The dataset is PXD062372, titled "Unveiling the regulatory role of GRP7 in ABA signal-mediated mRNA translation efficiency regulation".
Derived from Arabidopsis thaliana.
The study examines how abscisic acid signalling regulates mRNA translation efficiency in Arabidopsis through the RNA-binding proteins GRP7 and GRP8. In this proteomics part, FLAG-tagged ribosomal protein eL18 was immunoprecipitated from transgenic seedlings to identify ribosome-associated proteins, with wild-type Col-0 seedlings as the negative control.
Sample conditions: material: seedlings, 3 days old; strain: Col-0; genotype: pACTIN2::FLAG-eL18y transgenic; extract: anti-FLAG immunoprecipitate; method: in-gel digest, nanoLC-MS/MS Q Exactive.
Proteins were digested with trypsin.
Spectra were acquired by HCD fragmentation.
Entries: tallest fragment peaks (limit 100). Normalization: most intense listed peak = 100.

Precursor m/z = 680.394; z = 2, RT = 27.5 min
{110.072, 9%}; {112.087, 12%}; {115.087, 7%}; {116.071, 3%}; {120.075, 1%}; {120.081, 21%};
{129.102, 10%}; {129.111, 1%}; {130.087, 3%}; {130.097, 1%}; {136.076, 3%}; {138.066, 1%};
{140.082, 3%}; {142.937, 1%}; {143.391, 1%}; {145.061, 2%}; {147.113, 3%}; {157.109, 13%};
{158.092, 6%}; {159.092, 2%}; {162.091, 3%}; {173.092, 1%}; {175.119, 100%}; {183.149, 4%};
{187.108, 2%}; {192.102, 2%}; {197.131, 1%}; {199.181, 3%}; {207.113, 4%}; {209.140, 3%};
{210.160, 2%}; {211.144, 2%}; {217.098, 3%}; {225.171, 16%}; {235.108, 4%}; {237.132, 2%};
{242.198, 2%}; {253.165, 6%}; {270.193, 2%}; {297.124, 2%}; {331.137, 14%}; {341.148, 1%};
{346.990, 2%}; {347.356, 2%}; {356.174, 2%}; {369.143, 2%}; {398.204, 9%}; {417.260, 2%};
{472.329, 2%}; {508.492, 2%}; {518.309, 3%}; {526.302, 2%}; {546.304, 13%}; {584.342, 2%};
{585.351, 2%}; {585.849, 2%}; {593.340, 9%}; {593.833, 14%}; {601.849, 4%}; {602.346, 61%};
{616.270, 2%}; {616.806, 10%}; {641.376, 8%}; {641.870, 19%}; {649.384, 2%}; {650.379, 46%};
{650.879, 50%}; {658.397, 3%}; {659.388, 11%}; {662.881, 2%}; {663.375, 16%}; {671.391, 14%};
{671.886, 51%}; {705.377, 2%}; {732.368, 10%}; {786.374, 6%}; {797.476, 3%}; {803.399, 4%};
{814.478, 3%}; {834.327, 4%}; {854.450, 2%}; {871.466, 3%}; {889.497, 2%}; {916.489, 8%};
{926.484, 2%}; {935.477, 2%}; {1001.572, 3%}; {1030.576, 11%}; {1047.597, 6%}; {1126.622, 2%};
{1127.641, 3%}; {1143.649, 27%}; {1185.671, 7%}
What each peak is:
- y1, 175.119
- y10²⁺, 602.346
- b2, 270.193
- b3, 417.260
- b4, 546.304
- b6, 732.368
- b7, 803.399
- b8, 916.489
- b10, 1185.671
- b10²⁺, 593.340
- y1-H2O, 157.109
- y1-NH3, 158.092
- y10-NH3²⁺, 593.833
- b2-NH3, 253.165
- b7-NH3, 786.374
- a2, 242.198
- a4, 518.309
- precursor-H2O²⁺, 671.391
- precursor-NH3²⁺, 671.886
- imm(R-NH3), 112.087
- imm(F), 120.081
Call: RIFEGEALLRR
Confidence in the match: 0.99
Close rivals: none
PTMs: none | Formula: C60H102N20O16 | Calculated mass: 1358.7783 Da | Explained intensity: 48% | Bonds covered: 8 of 10 | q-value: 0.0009 | Neutral mass: 1358.773 Da | Residues whose order the peaks leave open: G5-E6, L9-R10